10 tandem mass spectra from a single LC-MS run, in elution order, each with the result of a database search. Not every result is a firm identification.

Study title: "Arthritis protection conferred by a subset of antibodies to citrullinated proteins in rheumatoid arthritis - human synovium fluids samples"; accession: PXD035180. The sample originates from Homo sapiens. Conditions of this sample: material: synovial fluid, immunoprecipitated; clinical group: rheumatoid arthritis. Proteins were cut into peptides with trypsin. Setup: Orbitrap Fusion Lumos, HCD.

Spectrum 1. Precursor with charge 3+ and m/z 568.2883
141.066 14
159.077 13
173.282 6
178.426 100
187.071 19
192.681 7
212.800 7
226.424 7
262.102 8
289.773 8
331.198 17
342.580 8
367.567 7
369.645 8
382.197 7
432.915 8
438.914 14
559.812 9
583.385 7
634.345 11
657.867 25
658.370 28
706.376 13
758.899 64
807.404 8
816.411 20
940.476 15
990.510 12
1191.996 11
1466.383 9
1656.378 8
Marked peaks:
y3 +PSK: 331.198
y6 +TTT: 634.345
y7++ +E: 382.197
y10 +AGV: 990.510
y11++ +K: 559.812
y13++ +PV: 657.867
y15++ +S[Formyl]S: 758.899
y16++ +D: 816.411
b2 +AD: 187.071
b10: 940.476
y16-H2O++: 807.404
a2: 159.077
y13++ iso1: 658.370
Top candidate: ADS[Formyl]SPVKAGVETTTPSK [tentative] or ADSS[Formyl]PVKAGVETTTPSK [tentative]
The fragments leave the site open.

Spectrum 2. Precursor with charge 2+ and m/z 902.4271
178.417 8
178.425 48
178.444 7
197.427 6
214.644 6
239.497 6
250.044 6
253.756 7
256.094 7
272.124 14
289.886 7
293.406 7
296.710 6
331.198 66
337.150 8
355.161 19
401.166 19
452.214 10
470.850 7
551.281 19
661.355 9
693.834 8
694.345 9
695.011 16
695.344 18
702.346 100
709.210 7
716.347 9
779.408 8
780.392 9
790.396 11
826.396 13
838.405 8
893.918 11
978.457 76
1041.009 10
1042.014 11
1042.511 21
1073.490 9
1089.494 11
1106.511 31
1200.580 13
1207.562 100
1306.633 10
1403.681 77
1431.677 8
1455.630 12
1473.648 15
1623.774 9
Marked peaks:
y3 +PSK: 331.198
y6 +TTQ: 661.355
y7 +E: 790.396
y9 +GM: 978.457
y10 +Q: 1106.511
y11 +T: 1207.562
y12 +V: 1306.633
y13 +P: 1403.681
y13++: 702.346
b3 +VDG: 272.124
b4 +T[Formyl]: 401.166
b8: 826.396
b14: 1473.648
y8-H2O++: 452.214
y10-NH3: 1089.494
y13-NH3++: 693.834
b14-H2O: 1455.630
prec-NH3++: 893.918
Top candidate: VDGT[Formyl]PVTQGMETTQPSK [good]
Intensity explained: 64%

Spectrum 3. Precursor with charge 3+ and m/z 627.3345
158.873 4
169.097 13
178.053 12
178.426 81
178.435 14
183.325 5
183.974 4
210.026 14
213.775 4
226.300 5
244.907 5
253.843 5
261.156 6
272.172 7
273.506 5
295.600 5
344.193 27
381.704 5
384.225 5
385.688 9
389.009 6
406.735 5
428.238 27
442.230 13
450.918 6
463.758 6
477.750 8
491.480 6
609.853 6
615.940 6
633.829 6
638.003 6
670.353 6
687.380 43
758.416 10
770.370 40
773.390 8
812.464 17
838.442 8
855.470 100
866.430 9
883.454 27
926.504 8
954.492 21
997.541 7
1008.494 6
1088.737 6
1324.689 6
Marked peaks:
y2 +NK: 261.156
y6: 687.380
y6++: 344.193
y7 +A: 758.416
y8 +P: 855.470
y8++: 428.238
y9 +A: 926.504
y9++: 463.758
y10 +A: 997.541
b7: 770.370
b8 +L: 883.454
b9 +A: 954.492
y6-NH3: 670.353
y8-NH3: 838.442
b8-NH3: 866.430
b10-NH3: 1008.494
internal AP: 169.097
Top candidate: INQEEVGLAAPAPTAR[Deamidated]NK [tentative]

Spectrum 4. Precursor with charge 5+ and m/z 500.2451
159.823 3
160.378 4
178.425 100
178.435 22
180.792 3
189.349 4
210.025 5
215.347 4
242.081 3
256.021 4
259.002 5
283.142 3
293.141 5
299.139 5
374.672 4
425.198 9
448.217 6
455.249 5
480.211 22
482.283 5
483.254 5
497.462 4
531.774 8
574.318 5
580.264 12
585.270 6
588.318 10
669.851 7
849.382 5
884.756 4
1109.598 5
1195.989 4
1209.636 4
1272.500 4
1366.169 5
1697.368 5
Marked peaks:
y4: 448.217
y5 +H: 585.270
y5++: 293.141
y6++ +Y: 374.672
y7 +T: 849.382
y7++: 425.198
y9++ +YF: 580.264
b10++: 531.774
b11++ +L: 588.318
b12++ +Y: 669.851
Top candidate: SGKFTC[Carbamidomethyl]KVPGLYYFTYHAS[Formyl]SR [speculative] or SGKFTC[Carbamidomethyl]KVPGLYYFTYHASS[Formyl]R [speculative]
The fragments leave the site open.

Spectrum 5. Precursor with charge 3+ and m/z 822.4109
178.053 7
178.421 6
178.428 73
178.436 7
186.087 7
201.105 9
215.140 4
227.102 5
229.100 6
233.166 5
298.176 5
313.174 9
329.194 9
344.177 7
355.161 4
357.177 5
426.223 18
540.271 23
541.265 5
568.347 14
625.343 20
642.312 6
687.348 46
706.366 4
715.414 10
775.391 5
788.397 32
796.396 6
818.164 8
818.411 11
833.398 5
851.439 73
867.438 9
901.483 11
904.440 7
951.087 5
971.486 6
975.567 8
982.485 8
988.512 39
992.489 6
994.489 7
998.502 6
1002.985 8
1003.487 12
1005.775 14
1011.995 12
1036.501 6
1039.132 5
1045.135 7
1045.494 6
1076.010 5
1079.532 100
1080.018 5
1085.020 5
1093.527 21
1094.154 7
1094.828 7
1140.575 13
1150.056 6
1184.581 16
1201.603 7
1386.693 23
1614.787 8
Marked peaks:
y3 +PGR: 329.194
y6 +PQA: 625.343
y6++: 313.174
y8 +PE: 851.439
y8++: 426.223
y9 +M: 982.485
y10 +P: 1079.532
y10++: 540.271
y21++: 1140.575
b2 +GQ: 186.087
b13: 1386.693
b15 +PM: 1614.787
internal PLS: 298.176
internal EPQ: 355.161
Top candidate: GQPLSPEKYVTS[Formyl]APMPEPQAPGR [speculative] or GQPLS[Formyl]PEKYVTSAPMPEPQAPGR [speculative] or GQPLSPEKYVT[Formyl]SAPMPEPQAPGR [speculative]
The fragments leave the site open.

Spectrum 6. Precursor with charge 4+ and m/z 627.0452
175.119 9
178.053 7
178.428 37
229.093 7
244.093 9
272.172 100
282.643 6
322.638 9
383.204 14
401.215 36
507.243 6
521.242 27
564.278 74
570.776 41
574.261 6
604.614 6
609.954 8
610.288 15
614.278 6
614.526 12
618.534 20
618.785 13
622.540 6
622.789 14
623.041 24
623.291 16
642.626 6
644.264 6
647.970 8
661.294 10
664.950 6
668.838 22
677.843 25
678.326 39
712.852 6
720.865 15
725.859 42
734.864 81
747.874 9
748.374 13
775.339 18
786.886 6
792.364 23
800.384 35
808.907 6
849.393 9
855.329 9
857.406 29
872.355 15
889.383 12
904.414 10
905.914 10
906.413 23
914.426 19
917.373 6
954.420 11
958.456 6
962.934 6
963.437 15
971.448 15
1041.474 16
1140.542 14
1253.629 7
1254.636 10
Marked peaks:
y1 +R: 175.119
y2 +P: 272.172
y3 +E: 401.215
y4 +Y: 564.278
y4++: 282.643
y5 +N: 678.326
y6 +N: 792.364
y7 +N: 906.413
b2 +DQ: 244.093
b7: 904.414
b8 +H: 1041.474
b8++: 521.242
b9 +V: 1140.542
b9++: 570.776
b10 +I: 1253.629
b11++ +T: 677.843
b12++ +N: 734.864
b13++ +M: 800.384
b14++ +N: 857.406
b15++ +N: 914.426
b15+++: 609.954
b16++ +N: 971.448
b16+++: 647.970
y3-H2O: 383.204
y5-NH3: 661.294
y6-NH3: 775.339
y7-NH3: 889.383
b11-H2O++: 668.838
b12-H2O++: 725.859
b15-NH3++: 905.914
b16-NH3++: 962.934
prec-H2O++++: 622.540
prec-NH3++++: 622.789
internal NN: 229.093
b15+++ iso1: 610.288
prec-NH3++++ iso1: 623.041
prec-NH3++++ iso2: 623.291
b10 iso1: 1254.636
Top candidate: DQT[Formyl]IRFDHVITNMNNNYEPR [fair]

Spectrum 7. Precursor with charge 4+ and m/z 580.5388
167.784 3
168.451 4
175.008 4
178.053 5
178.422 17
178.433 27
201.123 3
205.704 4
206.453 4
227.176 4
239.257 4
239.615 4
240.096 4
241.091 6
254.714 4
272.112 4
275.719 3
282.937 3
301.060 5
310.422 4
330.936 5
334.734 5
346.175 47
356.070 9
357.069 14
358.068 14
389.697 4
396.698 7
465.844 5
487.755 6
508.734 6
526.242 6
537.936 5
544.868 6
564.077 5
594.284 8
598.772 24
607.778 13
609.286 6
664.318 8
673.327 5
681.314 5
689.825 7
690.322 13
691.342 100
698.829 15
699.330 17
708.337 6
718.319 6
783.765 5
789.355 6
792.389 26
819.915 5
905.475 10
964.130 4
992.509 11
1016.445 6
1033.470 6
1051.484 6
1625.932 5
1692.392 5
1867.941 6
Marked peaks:
y4: 594.284
y5 +P: 691.342
y5++: 346.175
y6 +T: 792.389
y6++: 396.698
y7 +L: 905.475
y8 +S: 992.509
b10: 1051.484
b10++: 526.242
b11++ +Y: 607.778
b12++ +L: 664.318
y5-H2O: 673.327
y8-H2O++: 487.755
b6-NH3: 718.319
b7-NH3: 789.355
b10-H2O: 1033.470
b11-H2O++: 598.772
b13-H2O++: 698.829
internal LS: 201.123
b13-H2O++ iso1: 699.330
Top candidate: QSNNKYAASSYLSLTPEQW[Trp->Kynurenin]K [tentative]

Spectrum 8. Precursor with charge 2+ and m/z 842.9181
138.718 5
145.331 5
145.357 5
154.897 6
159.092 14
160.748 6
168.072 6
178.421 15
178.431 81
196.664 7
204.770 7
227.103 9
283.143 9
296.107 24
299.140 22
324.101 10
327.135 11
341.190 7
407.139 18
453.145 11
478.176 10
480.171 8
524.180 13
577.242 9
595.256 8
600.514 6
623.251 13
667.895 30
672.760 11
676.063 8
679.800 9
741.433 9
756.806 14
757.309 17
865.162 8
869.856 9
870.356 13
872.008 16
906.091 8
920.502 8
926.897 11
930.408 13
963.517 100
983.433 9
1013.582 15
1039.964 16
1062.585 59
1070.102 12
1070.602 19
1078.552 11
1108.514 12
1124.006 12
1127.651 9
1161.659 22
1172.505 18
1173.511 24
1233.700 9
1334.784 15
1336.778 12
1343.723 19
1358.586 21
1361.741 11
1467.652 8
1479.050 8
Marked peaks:
y9: 963.517
y10 +V: 1062.585
y11 +V: 1161.659
y13 +T[Formyl]A: 1361.741
b2 +C[Carbamidomethyl]Y: 324.101
b3 +T[Formyl]: 453.145
b4 +A: 524.180
b5 +V: 623.251
y13-H2O: 1343.723
a2: 296.107
a5: 595.256
Top candidate: C[Carbamidomethyl]YT[Formyl]AVVPLVYGGETK [tentative]

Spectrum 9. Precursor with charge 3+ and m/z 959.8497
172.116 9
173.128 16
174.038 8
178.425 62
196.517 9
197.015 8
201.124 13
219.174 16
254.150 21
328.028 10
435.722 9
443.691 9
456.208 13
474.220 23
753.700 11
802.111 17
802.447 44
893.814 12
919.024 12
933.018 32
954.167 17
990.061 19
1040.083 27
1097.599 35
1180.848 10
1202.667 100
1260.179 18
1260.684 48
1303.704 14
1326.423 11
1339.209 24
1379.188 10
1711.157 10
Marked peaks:
y19++: 933.018
y21++ +TL: 1040.083
y22++ +D: 1097.599
y24++ +PL: 1202.667
y25++ +D: 1260.179
y27++ +AS: 1339.209
b2 +VT: 201.124
b5 +ASD: 474.220
b3-H2O: 254.150
b5-H2O: 456.208
a2: 173.128
prec-NH3+++: 954.167
y25++ iso1: 1260.684
Top candidate: VTASDPLDTLGS[Formyl]EGALSPGGVASLLRLPR [speculative] or VTASDPLDTLGSEGALSPGGVAS[Formyl]LLRLPR [speculative] or VTASDPLDTLGSEGALS[Formyl]PGGVASLLRLPR [speculative]
The fragments leave the site open.

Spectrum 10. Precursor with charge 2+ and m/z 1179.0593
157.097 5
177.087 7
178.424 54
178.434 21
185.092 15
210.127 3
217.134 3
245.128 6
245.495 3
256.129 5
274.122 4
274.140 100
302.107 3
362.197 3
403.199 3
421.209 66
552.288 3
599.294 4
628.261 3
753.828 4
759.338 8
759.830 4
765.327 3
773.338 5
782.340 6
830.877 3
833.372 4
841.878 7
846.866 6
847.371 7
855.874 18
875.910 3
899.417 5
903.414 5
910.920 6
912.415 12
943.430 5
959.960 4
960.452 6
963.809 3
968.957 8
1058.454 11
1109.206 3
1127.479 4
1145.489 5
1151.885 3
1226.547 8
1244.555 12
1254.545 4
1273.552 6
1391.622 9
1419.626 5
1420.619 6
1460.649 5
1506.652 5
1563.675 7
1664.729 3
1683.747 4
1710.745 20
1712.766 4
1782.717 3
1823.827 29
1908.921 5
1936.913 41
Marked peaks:
y2 +SA: 177.087
y3 +P: 274.140
y4 +F: 421.209
b5: 599.294
b9: 943.430
b10 +D: 1058.454
b11 +S: 1145.489
b12 +V: 1244.555
b13 +F: 1391.622
b14 +S[Formyl]: 1506.652
b14++: 753.828
b15 +G: 1563.675
b15++: 782.340
b16 +F: 1710.745
b16++: 855.874
b17 +L: 1823.827
b17++: 912.415
b18 +I: 1936.913
b18++: 968.957
y3-H2O: 256.129
y4-H2O: 403.199
b11-H2O: 1127.479
b12-H2O: 1226.547
b15-H2O++: 773.338
b16-H2O++: 846.866
b17-H2O++: 903.414
b18-H2O++: 959.960
b18-NH3++: 960.452
a18: 1908.921
internal PS-CO: 157.097
internal PS: 185.092
internal FP-CO: 217.134
internal FP: 245.128
b16-H2O++ iso1: 847.371
Top candidate: GHIYQGSEADSVFS[Formyl]GFLIFPSA [good]
Intensity explained: 71%
From protein: Complement C1q subcomponent subunit A (C1QA, P02745)
Location: 224-245